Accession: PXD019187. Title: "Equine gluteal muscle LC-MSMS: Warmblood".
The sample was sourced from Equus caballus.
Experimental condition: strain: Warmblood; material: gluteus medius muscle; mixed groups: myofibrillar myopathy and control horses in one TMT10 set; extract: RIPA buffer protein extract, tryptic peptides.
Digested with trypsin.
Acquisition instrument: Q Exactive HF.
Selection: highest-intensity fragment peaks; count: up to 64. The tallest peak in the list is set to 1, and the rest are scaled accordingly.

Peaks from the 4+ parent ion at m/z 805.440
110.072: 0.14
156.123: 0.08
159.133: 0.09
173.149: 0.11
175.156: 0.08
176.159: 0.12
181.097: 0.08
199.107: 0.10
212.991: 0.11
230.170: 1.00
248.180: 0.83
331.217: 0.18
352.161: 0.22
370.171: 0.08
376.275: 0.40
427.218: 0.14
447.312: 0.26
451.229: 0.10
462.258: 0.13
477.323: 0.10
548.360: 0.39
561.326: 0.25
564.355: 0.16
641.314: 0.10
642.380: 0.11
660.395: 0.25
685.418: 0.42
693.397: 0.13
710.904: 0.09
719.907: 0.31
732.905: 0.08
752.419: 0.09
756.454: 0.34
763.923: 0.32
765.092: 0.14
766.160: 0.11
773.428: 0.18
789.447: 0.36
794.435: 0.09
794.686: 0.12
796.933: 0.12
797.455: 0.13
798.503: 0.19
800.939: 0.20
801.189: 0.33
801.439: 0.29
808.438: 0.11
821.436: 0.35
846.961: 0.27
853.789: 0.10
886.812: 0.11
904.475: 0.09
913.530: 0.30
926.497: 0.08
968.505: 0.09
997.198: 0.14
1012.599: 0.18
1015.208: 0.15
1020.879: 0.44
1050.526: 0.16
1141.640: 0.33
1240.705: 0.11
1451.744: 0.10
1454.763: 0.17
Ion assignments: {"376.275": "y1 +K(tmt)", "477.323": "y2 +T", "564.355": "y3 +S", "693.397": "y4 +E", "1050.526": "y8", "732.905": "y10^2 +GK(tmt)", "789.447": "y11^2 +L", "846.961": "y12^2 +D", "904.475": "y13^2 +D", "968.505": "y14^2 +Q", "765.092": "y15^3 +K(tmt)", "853.789": "y17^3 +HE", "886.812": "y18^3 +V", "331.217": "b1 +(tmt)-T", "462.258": "b2 +M", "561.326": "b3 +V", "660.395": "b4 +V", "797.455": "b5 +H", "926.497": "b6 +E", "642.380": "b7^2 +K(tmt)", "763.923": "b9^2 +QD", "821.436": "b10^2 +D", "800.939": "precursor-18^4", "801.189": "precursor-17^4", "752.419": "int HEK(tmt)Q", "110.072": "immonium H", "230.170": "whole tag", "801.439": "precursor-17^4+i"}
Candidate: (tmt)-TMVVHEK(tmt)QDDLGK(tmt)GGNEESTK(tmt) (secure, 99%)
PTMs: a TMT 6/10/11-plex tag on the N-terminus, a TMT 6/10/11-plex tag on K7, a TMT 6/10/11-plex tag on K13 and a TMT 6/10/11-plex tag on K21
Matched intensity: 47%
Bonds covered: 16 of 20
Source protein: Superoxide dismutase [Cu-Zn] (SOD1, P00443)
Location: 117-137